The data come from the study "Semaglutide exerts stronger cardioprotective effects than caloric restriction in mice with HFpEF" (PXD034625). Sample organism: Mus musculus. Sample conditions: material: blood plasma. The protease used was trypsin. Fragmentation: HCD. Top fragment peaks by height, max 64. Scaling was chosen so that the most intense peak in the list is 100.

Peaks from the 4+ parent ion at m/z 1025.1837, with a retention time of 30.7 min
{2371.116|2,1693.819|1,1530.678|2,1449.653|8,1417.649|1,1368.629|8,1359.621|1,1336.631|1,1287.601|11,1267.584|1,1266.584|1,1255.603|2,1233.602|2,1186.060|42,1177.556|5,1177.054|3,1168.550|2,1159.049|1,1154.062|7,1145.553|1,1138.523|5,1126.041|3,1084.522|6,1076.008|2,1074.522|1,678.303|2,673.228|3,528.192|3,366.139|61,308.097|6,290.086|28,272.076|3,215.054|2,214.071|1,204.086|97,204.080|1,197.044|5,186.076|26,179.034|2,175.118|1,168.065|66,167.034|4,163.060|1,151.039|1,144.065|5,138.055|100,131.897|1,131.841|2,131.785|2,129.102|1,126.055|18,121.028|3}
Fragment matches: 138.055 = ox HexNAc fragment; 204.086 = ox HexNAc; 168.065 = ox HexNAc-2H2O; 366.139 = ox HexHexNAc; 1186.060 = Y1^2; 290.086 = ox NeuGc-H2O; 186.076 = ox HexNAc-H2O; 1287.601 = Y2^2; 1368.629 = Y3^2; 1449.653 = Y4^2; 308.097 = ox NeuGc; 1084.522 = Y0^2; 144.065 = ox HexNAc fragment; 1138.523 = b(11); 528.192 = ox Hex2HexNAc; 1530.678 = Y5^2; 2371.116 = Y1; 1267.584 = b(13) iso1; 175.118 = y(1); 1693.819 = b(17); 1266.584 = b(13); 1074.522 = b(11)-64; 1145.553 = y(11)
Putative peptide: YKGTAGNALM(+15.99)DGASQLVGEN(+1929.67)R [90%]
Mods: oxidation on M10 and an N-glycan of composition HexNAc4Hex5NeuGc1 on N20
Formula: C162H265N33O87S
Calculated monoisotopic mass: 4096.7047 Da
Mass error: +0.2 ppm
Backbone bonds with an ion: 5 of 20
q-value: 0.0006
Protein's organism: Mus musculus
Neutral mass: 4096.706 Da
Residues whose order the peaks leave open: Y1-M10, G12-A13, S14-V17, G18-N20